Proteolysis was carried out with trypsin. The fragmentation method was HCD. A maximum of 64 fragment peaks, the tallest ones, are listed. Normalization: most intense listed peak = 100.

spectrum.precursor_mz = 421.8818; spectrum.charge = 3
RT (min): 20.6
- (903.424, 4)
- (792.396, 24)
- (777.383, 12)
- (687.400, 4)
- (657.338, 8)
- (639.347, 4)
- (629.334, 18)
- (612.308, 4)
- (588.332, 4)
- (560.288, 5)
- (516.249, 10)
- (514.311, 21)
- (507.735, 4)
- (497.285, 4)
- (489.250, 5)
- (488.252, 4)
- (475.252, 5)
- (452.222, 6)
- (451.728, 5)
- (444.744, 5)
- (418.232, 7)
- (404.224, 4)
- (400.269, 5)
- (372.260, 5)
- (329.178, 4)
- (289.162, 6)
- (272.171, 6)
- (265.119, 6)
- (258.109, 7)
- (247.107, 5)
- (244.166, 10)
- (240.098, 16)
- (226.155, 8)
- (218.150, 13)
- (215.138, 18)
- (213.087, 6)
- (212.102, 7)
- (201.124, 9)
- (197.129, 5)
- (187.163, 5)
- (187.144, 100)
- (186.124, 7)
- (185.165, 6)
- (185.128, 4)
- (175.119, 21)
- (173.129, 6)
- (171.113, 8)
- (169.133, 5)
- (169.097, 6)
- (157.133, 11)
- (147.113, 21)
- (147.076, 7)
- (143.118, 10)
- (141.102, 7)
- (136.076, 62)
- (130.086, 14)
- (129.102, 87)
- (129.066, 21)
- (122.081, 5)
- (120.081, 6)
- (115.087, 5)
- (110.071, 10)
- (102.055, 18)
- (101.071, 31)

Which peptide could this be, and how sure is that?
TLEQYDNRPK
Confidence: 99%

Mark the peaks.
147.113 [y1], 244.166 [y2], 400.269 [y3], 514.311 [y4], 629.334 [y5], 792.396 [y6], 215.138 [b2], 129.102 [y1-H2O], 130.086 [y1-NH3], 226.155 [y2-H2O], 497.285 [y4-NH3], 612.308 [y5-NH3], 903.424 [y7-NH3], 451.728 [y7-H2O++], 452.222 [y7-NH3++], 516.249 [y8-H2O++], 197.129 [b2-H2O], 187.144 [a2], 240.098 [int EQ-H2O], 258.109 [int EQ], 101.071 [Imm-Q], 102.055 [Imm-E], 136.076 [Imm-Y]

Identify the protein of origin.
Ycf80 (ycf80, R9ZTZ5, Phaeocystis globosa), residues 434 to 443.